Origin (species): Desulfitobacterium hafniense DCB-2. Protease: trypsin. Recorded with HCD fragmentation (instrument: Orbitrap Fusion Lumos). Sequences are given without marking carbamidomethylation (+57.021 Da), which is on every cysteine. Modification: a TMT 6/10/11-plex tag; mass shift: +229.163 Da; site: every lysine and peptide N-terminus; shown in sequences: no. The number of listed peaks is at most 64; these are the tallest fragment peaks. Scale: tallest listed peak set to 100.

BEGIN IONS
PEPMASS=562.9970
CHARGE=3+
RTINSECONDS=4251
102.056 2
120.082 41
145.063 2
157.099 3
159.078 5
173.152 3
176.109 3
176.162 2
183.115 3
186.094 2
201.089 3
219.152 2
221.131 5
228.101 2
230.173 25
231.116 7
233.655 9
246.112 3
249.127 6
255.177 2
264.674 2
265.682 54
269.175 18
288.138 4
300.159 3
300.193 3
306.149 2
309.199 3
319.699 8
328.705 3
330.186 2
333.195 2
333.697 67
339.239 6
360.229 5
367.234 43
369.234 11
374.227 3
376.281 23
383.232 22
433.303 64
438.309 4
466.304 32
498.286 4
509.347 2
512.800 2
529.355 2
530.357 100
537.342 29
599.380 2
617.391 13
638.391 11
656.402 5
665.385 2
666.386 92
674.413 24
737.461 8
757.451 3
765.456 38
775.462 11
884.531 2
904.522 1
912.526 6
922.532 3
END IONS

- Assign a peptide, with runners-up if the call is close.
  HVAEVFTGSPGK
Posterior probability: 0.99

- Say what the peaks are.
  102.056 → immonium E
120.082 → immonium F
145.063 → int GS
159.078 → int TG
201.089 → int AE
221.131 → int FT-CO
228.101 → int TGS-H2O
230.173 → whole tag
231.116 → int FT-H2O
233.655 → b2^2+
246.112 → int TGS
249.127 → int FT
265.682 → y3^2+
269.175 → b3^2+
288.138 → int FTG-H2O
300.159 → int VAE
300.193 → y4-H2O^2+
306.149 → int FTG
309.199 → y4^2+
328.705 → y5-H2O^2+
333.697 → b4^2+
339.239 → a1
367.234 → b1
374.227 → b5-H2O^2+
376.281 → y1
383.232 → b5^2+
433.303 → y2
438.309 → a2
466.304 → b2
498.286 → b7-H2O^2+
509.347 → a3
530.357 → y3
537.342 → b3
599.380 → y4-H2O
617.391 → y4
638.391 → a4
656.402 → y5-H2O
666.386 → b4
674.413 → y5
737.461 → a5
757.451 → y6-H2O
765.456 → b5
775.462 → y6
884.531 → a6
904.522 → y7-H2O
912.526 → b6
922.532 → y7

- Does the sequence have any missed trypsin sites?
  Zero missed sites.